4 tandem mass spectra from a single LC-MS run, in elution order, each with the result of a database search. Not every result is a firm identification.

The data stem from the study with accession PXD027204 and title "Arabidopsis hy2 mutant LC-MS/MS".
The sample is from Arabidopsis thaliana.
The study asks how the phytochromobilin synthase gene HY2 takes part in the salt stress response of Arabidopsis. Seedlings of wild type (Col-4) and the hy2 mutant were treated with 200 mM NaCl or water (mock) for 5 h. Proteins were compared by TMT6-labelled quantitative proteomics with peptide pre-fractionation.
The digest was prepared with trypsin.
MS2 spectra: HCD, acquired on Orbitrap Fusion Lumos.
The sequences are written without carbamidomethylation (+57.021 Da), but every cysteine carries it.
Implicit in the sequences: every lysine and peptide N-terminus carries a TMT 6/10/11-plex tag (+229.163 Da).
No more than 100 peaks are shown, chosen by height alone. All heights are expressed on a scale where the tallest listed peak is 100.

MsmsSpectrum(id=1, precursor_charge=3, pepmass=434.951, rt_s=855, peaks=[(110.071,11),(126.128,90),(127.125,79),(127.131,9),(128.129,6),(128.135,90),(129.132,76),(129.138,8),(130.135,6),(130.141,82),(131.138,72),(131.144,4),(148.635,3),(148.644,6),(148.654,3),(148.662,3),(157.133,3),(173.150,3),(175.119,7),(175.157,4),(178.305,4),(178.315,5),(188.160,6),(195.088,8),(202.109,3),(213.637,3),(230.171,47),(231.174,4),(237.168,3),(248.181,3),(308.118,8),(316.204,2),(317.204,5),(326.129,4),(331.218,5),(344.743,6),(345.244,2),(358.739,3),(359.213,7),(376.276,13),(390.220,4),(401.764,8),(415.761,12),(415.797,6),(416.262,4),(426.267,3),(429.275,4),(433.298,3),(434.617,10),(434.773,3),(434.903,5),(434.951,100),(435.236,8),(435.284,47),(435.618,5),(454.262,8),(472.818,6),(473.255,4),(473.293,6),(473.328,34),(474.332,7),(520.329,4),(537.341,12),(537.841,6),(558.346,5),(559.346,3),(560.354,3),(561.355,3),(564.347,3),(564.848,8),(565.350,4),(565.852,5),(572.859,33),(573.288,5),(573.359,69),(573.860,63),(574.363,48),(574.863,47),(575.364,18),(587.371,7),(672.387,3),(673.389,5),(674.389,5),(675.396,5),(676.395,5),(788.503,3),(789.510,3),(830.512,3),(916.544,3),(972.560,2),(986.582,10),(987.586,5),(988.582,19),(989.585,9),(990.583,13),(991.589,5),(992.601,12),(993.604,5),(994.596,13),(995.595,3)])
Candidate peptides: {"LMLRSPK": "unlikely"}
Neutral mass: 1301.831 Da
Fragment assignments:
- precursor+++, 434.95
- reporter, 128.14
- reporter, 126.13
- reporter, 130.14
- reporter, 127.13
- reporter, 129.13
- reporter, 131.14
- intact tag, 230.17
- precursor+++ iso1, 435.28
- y2, 473.33
- y1, 376.28
- b5++, 415.76
- reporter, 127.13
- reporter, 129.14
- y2 iso1, 474.33
- b3, 587.37
- reporter, 130.14
- reporter, 128.13
- precursor+++ iso2, 435.62
- precursor-NH3+++, 429.28
- intact tag iso1, 231.17
- b5++ iso1, 416.26
- reporter, 131.14
- b5, 830.51
- y4++, 358.74
- y2++, 237.17
- y3, 560.35

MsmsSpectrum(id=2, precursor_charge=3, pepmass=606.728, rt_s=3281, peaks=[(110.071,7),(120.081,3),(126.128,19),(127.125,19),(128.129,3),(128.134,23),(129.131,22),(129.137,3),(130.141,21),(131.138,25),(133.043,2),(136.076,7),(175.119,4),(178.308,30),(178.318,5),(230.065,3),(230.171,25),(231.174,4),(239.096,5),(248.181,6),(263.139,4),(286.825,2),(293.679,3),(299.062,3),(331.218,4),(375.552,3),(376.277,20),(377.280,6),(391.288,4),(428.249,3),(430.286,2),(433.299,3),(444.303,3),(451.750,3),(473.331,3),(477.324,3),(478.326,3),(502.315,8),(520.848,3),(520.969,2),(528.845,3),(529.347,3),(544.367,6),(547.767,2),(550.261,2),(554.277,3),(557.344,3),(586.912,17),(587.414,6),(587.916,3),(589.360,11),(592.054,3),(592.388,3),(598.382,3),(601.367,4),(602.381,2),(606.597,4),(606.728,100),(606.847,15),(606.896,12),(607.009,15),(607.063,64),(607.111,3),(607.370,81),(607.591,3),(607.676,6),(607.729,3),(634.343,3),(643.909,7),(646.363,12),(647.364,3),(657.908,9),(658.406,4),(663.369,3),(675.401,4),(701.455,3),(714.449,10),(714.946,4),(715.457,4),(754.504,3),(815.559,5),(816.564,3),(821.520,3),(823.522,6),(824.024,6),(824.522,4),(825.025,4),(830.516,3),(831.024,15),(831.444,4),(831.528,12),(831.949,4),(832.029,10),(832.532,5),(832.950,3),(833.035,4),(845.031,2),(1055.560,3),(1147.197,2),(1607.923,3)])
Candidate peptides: unknown
Neutral mass: 1817.162 Da

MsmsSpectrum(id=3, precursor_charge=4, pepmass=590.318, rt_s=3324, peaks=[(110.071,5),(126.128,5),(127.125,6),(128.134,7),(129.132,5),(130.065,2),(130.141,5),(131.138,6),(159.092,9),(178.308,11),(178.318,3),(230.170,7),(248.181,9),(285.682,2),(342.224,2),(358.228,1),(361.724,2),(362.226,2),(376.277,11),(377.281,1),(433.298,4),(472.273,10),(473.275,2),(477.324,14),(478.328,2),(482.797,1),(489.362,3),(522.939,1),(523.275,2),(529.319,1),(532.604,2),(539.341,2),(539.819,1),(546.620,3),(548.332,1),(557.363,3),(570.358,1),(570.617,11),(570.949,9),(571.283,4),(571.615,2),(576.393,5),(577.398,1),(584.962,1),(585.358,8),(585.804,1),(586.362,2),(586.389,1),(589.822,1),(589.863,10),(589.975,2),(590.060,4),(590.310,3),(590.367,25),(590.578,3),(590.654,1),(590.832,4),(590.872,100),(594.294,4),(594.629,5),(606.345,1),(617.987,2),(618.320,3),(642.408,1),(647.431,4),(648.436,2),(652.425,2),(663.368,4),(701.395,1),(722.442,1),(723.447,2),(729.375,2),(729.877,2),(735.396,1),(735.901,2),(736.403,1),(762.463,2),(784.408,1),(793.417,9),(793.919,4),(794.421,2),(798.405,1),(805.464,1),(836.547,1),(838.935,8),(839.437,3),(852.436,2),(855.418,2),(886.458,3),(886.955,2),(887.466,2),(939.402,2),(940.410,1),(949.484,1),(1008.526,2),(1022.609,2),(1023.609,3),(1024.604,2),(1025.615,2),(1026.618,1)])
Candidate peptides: unassigned
Neutral mass: 2357.243 Da

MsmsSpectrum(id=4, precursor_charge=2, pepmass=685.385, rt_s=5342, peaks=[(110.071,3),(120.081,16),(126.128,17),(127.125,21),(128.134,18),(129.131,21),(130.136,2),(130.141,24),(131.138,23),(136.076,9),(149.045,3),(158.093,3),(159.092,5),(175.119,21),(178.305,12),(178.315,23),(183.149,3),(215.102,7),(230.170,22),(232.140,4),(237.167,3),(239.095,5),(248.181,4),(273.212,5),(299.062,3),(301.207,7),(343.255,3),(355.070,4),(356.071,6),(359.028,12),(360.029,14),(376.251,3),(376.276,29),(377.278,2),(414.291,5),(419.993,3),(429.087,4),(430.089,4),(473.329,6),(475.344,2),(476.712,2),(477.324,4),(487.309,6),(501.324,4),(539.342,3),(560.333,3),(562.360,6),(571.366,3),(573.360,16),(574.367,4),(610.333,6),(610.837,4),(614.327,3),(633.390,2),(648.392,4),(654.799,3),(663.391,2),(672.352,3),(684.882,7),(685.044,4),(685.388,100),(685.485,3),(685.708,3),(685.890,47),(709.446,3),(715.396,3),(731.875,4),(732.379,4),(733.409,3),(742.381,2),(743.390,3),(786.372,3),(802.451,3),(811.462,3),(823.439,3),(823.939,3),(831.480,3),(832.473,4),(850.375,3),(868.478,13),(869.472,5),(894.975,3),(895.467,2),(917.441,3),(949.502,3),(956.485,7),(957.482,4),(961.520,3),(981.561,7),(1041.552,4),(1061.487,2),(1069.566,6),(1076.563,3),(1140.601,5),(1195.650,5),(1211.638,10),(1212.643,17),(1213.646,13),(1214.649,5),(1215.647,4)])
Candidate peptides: {"AISFYGLVDR": "probable"}
Theoretical neutral mass: 1368.7604 Da
Share of listed intensity explained: 53%
Neutral mass: 1368.755 Da
Fragment assignments:
- precursor++, 685.39
- precursor++ iso1, 685.89
- reporter, 130.14
- reporter, 131.14
- intact tag, 230.17
- y1, 175.12
- reporter, 129.13
- reporter, 127.13
- reporter, 128.13
- reporter, 126.13
- imm. F, 120.08
- b6, 868.48
- imm. Y, 136.08
- b1, 301.21
- b7, 981.56
- y8, 956.49
- a3, 473.33
- y9, 1069.57
- b2, 414.29
- a1, 273.21
- b9, 1195.65
- b3, 501.32
- y8 iso1, 957.48
- b4, 648.39
- b5, 811.46
- y1-NH3, 158.09
- reporter, 130.14